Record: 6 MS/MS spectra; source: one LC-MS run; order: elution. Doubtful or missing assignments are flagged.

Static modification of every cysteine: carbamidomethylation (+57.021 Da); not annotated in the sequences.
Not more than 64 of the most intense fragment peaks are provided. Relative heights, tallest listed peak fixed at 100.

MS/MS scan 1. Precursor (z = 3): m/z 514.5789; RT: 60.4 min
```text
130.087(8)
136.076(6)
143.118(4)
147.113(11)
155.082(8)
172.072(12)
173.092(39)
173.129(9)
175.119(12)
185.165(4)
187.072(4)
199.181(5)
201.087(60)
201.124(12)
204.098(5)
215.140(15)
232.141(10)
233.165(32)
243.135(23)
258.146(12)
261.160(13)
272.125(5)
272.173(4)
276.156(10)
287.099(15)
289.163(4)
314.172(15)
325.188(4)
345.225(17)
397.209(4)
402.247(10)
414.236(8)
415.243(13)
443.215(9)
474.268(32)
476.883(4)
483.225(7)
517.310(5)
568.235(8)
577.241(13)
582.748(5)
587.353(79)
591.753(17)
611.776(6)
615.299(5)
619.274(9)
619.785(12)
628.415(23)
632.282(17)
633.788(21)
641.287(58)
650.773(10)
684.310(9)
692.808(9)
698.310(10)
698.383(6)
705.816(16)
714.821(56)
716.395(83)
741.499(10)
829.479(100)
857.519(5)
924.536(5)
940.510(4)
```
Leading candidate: IFVGGLNPEATEEK with a calcium ion in place of two protons (+37.947 Da) (unlocalised) (fairly confident)
Fragment ions:
147.113: y1
276.156: y2
591.753: y11^2
641.287: y12^2
714.821: y13^2
476.883: y13^3
261.160: b2
474.268: b5
587.353: b6
130.087: y1-17
258.146: y2-18
582.748: y11-18^2
632.282: y12-18^2
705.816: y13-18^2
233.165: a2
325.188: int LNP

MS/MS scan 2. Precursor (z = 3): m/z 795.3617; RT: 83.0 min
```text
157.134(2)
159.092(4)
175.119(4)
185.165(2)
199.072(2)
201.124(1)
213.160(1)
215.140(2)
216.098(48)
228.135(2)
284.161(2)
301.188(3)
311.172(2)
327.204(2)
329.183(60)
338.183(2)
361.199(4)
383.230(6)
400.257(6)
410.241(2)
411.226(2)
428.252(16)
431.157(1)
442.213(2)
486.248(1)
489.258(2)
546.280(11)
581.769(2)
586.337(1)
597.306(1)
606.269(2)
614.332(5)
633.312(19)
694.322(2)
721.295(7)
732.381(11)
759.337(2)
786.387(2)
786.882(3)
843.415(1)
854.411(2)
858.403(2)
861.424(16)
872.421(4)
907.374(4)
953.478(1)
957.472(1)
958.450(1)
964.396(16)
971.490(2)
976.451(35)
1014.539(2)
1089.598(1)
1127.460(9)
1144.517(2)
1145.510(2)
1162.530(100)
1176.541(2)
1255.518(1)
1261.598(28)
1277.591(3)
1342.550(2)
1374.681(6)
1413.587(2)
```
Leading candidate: LTESPCALVASQYGWS[Formyl]GNMER (tentative)
Fragment ions:
175.119: y1
606.269: y5
721.295: y6
907.374: y7
964.396: y8
1127.460: y9
1255.518: y10
1342.550: y11
1413.587: y12
215.140: b2
759.337: b7
872.421: b8
971.490: b9
854.411: b8-18
953.478: b9-18
159.092: imm W

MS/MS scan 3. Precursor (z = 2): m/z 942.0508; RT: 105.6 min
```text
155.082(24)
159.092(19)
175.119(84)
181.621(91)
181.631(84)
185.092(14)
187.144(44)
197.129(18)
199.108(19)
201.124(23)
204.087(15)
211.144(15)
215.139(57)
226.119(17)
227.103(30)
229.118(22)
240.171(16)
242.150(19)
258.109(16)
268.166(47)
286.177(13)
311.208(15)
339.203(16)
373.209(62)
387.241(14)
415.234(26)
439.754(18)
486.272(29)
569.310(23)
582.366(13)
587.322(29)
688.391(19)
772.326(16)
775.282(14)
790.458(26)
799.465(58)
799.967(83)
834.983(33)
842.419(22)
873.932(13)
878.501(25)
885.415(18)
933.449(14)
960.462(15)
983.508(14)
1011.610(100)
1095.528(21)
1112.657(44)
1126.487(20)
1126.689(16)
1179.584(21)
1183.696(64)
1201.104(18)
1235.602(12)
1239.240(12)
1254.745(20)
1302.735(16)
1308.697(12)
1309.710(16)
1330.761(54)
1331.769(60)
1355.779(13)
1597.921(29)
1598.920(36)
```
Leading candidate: TIAPGLFATPLLTTLPEK (fairly confident)
Chemical formula: C89H147N19O25
Specificity: one end was not made by the enzyme
Fragment ions:
373.209: y3
688.391: y6
1011.610: y9
1112.657: y10
1183.696: y11
1330.761: y12
1597.921: y15
799.465: y15^2
834.983: y16^2
215.139: b2
286.177: b3
790.458: y15-18^2
197.129: b2-18
268.166: b3-18
187.144: a2
226.119: int APG
339.203: int IAPG
415.234: int PGLF
486.272: int PGLFA
587.322: int PGLFAT
799.967: y15^2 isotope
1331.769: y12 isotope
1598.920: y15 isotope

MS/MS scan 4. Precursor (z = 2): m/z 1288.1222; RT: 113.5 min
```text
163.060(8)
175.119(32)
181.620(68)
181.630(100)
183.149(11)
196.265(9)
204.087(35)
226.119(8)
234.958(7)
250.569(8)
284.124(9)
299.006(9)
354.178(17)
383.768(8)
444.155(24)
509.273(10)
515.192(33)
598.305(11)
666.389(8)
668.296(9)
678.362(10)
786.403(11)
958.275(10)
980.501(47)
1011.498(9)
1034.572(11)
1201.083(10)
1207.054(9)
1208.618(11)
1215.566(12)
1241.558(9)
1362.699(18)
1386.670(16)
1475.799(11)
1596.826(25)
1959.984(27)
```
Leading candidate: CSVN[Ammonia-loss]ATPQQMLQAEKEVENFLR (tentative)
Fragment ions:
175.119: y1
678.362: y5
1034.572: y8
1362.699: y11
1475.799: y12
1959.984: y16
980.501: y16^2
444.155: b4
515.192: b5
1201.083: b21^2
284.124: int SVN[Ammonia-loss]
354.178: int PQQ
598.305: int PQQML

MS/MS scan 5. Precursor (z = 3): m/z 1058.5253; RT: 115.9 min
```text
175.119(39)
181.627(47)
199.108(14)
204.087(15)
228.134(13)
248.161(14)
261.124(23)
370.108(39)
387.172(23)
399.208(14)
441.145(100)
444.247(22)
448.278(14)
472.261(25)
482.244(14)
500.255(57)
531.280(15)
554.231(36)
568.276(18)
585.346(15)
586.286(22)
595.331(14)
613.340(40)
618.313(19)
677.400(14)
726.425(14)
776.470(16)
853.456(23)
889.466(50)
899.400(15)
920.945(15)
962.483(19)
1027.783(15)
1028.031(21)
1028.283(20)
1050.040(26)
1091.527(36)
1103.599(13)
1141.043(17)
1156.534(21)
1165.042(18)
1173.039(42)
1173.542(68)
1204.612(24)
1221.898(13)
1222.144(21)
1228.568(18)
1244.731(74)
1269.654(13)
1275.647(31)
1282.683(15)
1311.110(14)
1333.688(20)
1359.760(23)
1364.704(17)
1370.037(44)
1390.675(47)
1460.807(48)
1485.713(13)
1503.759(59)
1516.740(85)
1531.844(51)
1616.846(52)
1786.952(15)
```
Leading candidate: CKQ[Ammonia-loss]EELQSAVTDIQNLTETLGTISSPEAK (doubtful); alternatively CKQEELQ[Ammonia-loss]SAVTDIQNLTETLGTISSPEAK (doubtful)
Fragment ions (first sequence):
444.247: y4
531.280: y5
618.313: y6
889.466: y9
1103.599: y11
1333.688: y13
962.483: y27^3
899.400: b7
1156.534: b10
920.945: b16^2

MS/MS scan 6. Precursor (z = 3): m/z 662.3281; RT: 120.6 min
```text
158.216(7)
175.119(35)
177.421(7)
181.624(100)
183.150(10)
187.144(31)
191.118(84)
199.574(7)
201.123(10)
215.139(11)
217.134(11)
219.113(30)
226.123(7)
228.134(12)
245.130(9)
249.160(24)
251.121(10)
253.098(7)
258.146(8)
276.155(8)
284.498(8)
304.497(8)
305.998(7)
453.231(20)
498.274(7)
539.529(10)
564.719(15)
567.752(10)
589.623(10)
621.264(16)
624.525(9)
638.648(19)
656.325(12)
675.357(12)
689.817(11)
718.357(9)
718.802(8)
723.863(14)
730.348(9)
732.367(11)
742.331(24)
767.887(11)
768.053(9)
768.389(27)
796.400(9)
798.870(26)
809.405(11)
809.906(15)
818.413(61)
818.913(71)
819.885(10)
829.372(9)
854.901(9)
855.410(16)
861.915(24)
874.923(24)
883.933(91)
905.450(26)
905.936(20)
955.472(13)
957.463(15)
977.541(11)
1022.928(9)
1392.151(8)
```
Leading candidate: AFMTADLPNELIELLEK with a calcium ion in place of two protons (+37.947 Da); the site is not settled (doubtful)
Fragment ions:
276.155: y2
732.367: y12^2
767.887: y13^2
818.413: y14^2
883.933: y15^2
589.623: y15^3
957.463: y16^2
638.648: y16^3
219.113: b2
258.146: y2-18
723.863: y12-17^2
809.405: y14-18^2
809.906: y14-17^2
874.923: y15-18^2
191.118: a2
656.325: p-18^3
818.913: y14^2 isotope

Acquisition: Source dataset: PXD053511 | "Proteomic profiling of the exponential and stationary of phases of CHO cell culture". This sample is of Cricetulus griseus origin. A non-antibody-producing CHO-K1GS cell line was grown in shake flasks to compare the proteome of exponential and stationary growth phases. Cells were harvested at 96 h (exponential, n = 4 flasks) and at 168 h (stationary, n = 4 flasks) after seeding. Enzyme used for proteolysis: trypsin. Acquired on Orbitrap Eclipse with HCD.